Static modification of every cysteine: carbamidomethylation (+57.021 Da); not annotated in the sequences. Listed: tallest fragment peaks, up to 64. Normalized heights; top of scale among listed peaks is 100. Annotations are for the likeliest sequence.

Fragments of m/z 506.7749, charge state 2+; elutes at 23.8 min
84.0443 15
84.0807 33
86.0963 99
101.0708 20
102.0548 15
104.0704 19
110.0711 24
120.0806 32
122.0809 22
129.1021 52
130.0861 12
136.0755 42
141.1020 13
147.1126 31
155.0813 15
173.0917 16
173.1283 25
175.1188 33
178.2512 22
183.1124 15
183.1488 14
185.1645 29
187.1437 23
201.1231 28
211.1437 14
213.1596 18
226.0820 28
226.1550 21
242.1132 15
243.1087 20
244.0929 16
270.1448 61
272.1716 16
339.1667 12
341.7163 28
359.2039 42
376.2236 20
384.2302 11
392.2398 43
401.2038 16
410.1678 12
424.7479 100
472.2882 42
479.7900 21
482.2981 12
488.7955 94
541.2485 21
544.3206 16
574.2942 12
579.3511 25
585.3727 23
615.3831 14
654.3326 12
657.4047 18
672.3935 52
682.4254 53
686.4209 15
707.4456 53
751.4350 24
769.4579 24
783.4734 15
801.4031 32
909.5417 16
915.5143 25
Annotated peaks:
175.1188,y1 +R
272.1716,y2 +P
359.2039,y3 +S
472.2882,y4 +L
585.3727,y5 +L
682.4254,y6 +P
341.7163,y6(2+)
769.4579,y7 +S
244.0929,b2 +EN
376.2236,y7-18(2+)
226.0820,b2-18
410.1678,b4-18
102.0548,a1
84.0443,imm. E-18
86.0963,imm. L/I
Best hit: ENSPLLSPR
Confidence: almost certain
Close rivals: none
Calculated mass: 1011.5349 Da | Precursor error: +0.3 ppm | Bond coverage: 7 of 8 | Protein's organism: Homo sapiens | Observed mass: 1011.535 Da | Stretches of unproven order: E1-N2

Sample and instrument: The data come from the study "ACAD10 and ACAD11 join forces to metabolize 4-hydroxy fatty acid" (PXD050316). The biological material was derived from Homo sapiens. The sample: material: cell lysate affinity pull-down; extract: anti-HA pull-down. Proteins were subjected to digestion with trypsin. Acquired on Orbitrap Fusion Lumos with HCD.